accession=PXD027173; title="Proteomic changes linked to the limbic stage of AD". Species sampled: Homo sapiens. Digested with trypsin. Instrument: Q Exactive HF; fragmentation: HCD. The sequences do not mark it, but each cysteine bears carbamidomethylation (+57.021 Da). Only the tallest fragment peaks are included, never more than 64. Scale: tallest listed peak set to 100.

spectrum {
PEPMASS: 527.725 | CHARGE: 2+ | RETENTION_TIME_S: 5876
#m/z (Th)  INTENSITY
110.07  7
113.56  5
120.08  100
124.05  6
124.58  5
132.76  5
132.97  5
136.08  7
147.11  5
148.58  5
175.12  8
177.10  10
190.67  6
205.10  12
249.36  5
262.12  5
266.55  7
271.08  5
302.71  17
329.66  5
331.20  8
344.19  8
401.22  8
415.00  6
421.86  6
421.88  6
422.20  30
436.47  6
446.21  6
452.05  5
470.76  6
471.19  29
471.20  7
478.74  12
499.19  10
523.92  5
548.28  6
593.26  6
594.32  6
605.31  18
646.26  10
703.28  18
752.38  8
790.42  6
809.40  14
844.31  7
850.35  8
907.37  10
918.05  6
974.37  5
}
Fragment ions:
- y_1 +K, 147.11
- y_5, 499.19
- y_6 +F, 646.26
- y_7 +G, 703.28
- y_8 +F, 850.35
- y_9 +G, 907.37
- b_2 +FG, 205.10
- y_4-H3PO4, 344.19
- y_5-H3PO4, 401.22
- y_6-H3PO4, 548.28
- y_7-H3PO4, 605.31
- y_8-H3PO4, 752.38
- y_9-H3PO4, 809.40
- a_2, 177.10
- precursor-H3PO4^2, 478.74
- internal GFG, 262.12
- immonium F, 120.08
Peptide call: FGFGFGGT[Phospho]GK, very high
Modifications: phosphorylation on T8; Elemental formula: C47H64N11O15P; Theoretical neutral mass: 1053.4321 Da; Share of listed intensity explained: 51%; Cleavages seen: 6 of 9; Source protein: ATP-dependent RNA helicase DDX1 (DDX1, Q92499); Protein positions: 163-172; Measured neutral mass: 1053.435 Da; Order not fixed by the main ion series: G6-G9